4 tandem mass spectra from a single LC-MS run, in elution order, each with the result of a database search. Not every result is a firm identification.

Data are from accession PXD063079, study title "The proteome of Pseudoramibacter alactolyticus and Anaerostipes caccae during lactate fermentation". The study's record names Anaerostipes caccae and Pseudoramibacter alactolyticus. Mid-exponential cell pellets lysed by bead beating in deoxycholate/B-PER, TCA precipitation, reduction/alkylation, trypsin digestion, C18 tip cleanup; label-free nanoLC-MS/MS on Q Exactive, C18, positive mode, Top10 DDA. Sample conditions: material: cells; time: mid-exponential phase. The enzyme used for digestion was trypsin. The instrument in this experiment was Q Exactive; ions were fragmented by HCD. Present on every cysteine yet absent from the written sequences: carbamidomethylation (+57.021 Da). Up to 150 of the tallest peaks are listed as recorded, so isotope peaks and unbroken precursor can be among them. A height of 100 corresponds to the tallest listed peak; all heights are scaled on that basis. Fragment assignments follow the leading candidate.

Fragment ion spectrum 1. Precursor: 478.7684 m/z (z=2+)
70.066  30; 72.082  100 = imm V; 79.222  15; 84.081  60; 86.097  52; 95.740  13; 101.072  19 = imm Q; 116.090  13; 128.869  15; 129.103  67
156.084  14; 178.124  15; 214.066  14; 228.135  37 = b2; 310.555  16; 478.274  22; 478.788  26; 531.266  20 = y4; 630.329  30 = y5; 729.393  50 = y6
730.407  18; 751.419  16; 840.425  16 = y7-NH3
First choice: VQVVNNQR, good, 90%
Matched intensity: 40%

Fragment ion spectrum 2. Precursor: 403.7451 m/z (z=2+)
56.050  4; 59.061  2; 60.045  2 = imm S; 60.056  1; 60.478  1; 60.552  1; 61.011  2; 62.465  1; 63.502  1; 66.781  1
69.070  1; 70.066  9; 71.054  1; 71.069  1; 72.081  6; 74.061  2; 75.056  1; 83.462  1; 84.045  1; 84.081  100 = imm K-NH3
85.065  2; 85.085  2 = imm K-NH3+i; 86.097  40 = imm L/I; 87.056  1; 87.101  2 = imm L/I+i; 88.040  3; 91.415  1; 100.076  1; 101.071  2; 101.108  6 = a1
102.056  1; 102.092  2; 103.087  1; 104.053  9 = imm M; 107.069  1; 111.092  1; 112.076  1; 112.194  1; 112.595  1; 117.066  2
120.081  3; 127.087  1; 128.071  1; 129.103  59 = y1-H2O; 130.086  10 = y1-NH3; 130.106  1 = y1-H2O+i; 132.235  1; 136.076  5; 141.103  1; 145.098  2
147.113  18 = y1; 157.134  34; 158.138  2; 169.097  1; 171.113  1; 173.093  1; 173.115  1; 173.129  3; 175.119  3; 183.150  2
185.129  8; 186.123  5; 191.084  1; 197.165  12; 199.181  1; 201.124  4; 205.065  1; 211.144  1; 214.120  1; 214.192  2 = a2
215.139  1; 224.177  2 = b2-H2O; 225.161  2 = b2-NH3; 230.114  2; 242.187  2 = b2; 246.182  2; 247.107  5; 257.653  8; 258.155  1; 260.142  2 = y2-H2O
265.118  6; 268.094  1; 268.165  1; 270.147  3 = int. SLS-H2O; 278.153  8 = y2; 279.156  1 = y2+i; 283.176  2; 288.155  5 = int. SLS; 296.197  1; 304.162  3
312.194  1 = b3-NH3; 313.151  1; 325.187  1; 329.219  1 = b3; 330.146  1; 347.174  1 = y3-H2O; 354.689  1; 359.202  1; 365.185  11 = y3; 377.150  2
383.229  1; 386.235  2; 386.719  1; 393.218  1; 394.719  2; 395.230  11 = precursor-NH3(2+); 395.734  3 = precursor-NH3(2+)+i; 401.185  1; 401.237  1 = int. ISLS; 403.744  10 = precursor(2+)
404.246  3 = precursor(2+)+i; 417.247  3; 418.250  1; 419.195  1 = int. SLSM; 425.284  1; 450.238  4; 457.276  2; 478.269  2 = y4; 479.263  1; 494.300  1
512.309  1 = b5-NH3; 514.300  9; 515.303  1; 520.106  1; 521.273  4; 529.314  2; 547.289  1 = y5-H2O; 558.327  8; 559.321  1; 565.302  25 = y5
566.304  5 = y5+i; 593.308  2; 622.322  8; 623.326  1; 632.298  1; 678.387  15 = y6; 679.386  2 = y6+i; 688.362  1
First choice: KISLSMK, firm, 99%
Matched intensity: 60%
Likely co-fragmented peptide: AITAGM(ox)VK (2+), giving b2 = 185.129; y2 = 246.182; y3 = 393.218; y4 = 450.238; y5 = 521.273; y6 = 622.322

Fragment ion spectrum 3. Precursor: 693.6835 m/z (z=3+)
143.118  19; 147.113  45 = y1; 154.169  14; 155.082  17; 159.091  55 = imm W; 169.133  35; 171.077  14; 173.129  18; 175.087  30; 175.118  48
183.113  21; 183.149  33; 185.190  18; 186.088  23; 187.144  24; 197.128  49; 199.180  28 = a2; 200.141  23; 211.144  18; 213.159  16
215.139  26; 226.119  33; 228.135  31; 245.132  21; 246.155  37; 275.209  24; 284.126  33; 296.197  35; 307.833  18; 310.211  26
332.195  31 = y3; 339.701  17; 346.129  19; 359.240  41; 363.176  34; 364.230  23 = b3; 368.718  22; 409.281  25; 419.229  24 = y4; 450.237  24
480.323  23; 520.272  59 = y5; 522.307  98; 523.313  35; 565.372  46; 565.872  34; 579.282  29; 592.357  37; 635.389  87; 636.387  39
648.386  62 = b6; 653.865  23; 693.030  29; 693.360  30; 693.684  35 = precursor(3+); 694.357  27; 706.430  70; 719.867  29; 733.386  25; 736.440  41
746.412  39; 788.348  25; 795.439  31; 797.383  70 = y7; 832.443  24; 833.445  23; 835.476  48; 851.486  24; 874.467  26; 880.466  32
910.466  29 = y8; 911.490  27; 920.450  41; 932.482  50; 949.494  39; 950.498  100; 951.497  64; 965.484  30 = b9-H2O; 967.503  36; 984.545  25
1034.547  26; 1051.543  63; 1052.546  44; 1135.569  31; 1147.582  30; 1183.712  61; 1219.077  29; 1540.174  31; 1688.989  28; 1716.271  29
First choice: LIHGQVM(ox)TSWLNYTSANK, fair, 65%; LIHGQVMTSW(ox)LNYTSANK, speculative, 25%
Too few site-determining ions to place the modification firmly.

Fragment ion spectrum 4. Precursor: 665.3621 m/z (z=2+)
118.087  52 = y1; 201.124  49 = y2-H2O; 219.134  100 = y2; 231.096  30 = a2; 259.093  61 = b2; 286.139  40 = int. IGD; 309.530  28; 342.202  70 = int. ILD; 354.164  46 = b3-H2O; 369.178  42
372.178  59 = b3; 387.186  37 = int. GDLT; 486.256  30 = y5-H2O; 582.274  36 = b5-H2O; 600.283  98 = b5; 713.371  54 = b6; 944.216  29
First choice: EEILDIIGDLTV, firm, 99%
Matched intensity: 89%